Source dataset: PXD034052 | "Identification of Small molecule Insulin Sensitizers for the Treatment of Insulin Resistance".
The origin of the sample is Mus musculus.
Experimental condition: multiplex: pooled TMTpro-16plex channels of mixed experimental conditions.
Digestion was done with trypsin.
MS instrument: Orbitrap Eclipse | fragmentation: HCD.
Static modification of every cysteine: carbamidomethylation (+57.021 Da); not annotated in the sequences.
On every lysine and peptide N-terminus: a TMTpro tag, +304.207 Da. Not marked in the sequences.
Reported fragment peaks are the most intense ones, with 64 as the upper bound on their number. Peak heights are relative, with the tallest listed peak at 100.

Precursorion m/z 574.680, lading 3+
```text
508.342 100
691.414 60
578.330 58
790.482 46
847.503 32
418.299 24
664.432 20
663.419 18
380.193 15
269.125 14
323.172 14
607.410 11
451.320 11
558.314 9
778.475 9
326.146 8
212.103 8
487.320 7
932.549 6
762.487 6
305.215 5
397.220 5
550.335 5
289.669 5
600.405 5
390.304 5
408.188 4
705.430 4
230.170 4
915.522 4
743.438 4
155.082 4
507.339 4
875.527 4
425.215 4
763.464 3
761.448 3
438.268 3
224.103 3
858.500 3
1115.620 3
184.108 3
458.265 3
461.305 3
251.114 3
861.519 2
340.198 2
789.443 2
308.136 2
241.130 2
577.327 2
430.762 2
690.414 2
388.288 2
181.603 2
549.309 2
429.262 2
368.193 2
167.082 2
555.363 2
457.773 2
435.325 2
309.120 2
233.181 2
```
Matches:
* ICIVGPNGVGK [99%]
PTMs: only the fixed ones
Explained intensity: 80%
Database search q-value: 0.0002
Organism: Mus musculus
Annotated peaks: int. GP (155.08) | int. PN-CO (184.11) | int. PN (212.10) | int. GPN (269.13) | cleaved tag (305.22) | int. GPNG (326.15) | int. VGPN (368.19) | a1 (390.30) | b1 (418.30) | int. PNGVG (425.22) | y6++ (438.27) | y1 (451.32) | y7-NH3++ (458.27) | y2 (508.34) | a2 (550.34) | b2 (578.33) | y3 (607.41) | a3 (663.42) | y4 (664.43) | b3 (691.41) | y5-NH3 (761.45) | a4 (762.49) | y5 (778.48) | b4 (790.48) | b5 (847.50) | y6-NH3 (858.50) | prec++ (861.52) | y6 (875.53) | y7-NH3 (915.52) | y7 (932.55) | b8 (1115.62)